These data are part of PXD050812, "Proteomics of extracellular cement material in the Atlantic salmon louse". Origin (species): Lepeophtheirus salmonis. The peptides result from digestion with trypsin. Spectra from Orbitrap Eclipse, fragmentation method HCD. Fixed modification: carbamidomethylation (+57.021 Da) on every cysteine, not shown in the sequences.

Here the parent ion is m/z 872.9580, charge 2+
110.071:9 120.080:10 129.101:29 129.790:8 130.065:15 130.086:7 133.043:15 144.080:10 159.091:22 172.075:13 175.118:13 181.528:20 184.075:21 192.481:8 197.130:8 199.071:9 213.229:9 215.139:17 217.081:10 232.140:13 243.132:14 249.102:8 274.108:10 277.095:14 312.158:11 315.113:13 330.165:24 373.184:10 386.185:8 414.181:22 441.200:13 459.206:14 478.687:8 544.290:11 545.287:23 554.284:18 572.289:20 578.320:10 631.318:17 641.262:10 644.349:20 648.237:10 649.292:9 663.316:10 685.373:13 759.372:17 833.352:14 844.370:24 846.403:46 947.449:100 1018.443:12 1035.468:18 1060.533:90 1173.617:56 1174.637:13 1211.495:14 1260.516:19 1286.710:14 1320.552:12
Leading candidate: EISELLLTSDINNAGR, probability 0.99
PTMs: none
Chemical formula: C73H125N21O28
Calculated mass: 1743.9003 Da
Mass error: +0.7 ppm
Share of listed intensity explained: 49%
Backbone bonds with an ion: 11 of 15
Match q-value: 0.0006
From protein: ENDOU (LSAA_9773, A0A7R8CXY6)
Location: 427-442
Organism: Lepeophtheirus salmonis
Observed mass: 1743.901 Da
Stretches of unproven order: E1-I2, I11-A14
Explained peaks: 175.118 (y1 +R), 232.140 (y2 +G), 644.349 (y6), 759.372 (y7 +D), 846.403 (y8 +S), 947.449 (y9 +T), 1060.533 (y10 +L), 1173.617 (y11 +L), 1286.710 (y12 +L), 243.132 (b2 +EI), 330.165 (b3 +S), 459.206 (b4 +E), 572.289 (b5 +L), 685.373 (b6 +L), 441.200 (b4-H2O), 554.284 (b5-H2O), 215.139 (a2), 199.071 (internal SE-H2O), 217.081 (internal SE)